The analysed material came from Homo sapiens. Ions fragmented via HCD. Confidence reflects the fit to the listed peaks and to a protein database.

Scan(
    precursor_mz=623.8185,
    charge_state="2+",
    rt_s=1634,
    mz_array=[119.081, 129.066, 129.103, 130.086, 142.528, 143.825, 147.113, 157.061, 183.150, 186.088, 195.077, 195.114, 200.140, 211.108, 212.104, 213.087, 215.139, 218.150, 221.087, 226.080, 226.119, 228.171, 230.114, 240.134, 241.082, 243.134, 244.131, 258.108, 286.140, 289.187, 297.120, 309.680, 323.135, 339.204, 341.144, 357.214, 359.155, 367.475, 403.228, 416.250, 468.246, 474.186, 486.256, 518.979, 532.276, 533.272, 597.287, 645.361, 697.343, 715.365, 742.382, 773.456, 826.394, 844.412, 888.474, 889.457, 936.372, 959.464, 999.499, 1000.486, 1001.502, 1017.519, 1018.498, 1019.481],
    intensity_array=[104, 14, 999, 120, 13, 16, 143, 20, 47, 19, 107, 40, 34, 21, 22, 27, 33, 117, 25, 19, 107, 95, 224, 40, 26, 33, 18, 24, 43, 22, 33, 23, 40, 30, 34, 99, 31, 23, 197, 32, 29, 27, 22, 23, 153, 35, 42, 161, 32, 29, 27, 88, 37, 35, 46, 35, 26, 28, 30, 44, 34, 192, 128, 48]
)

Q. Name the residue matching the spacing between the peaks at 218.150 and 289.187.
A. The gap is 71.037, which matches alanine (A), residue mass 71.037.

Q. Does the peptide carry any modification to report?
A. No, none.

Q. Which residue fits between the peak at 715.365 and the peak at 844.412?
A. They sit 129.047 apart, and that matches glutamate (E) (residue mass 129.043).

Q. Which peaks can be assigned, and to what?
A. 147.113 y1, 218.150 y2, 289.187 y3, 403.228 y5, 532.276 y6, 645.361 y7, 773.456 y8, 888.474 y9, 1017.519 y10, 230.114 b2, 359.155 b3, 474.186 b4, 715.365 b6, 844.412 b7, 129.103 y1-H2O, 130.086 y1-NH3, 200.140 y2-H2O, 999.499 y10-H2O, 1000.486 y10-NH3, 212.104 b2-H2O, 213.087 b2-NH3, 341.144 b3-H2O, 697.343 b6-H2O, 826.394 b7-H2O, 129.066 int GA, 186.088 int GGA, 215.139 int LE-CO, 243.134 int LE, 244.131 int DK, 258.108 int QE, 357.214 int DKL, 486.256 int EDKL

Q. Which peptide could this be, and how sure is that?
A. TQEDKLEGGAAK (near certain)

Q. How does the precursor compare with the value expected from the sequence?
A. The calculated m/z equals 623.8173; accordingly, the error equals +1.9 ppm.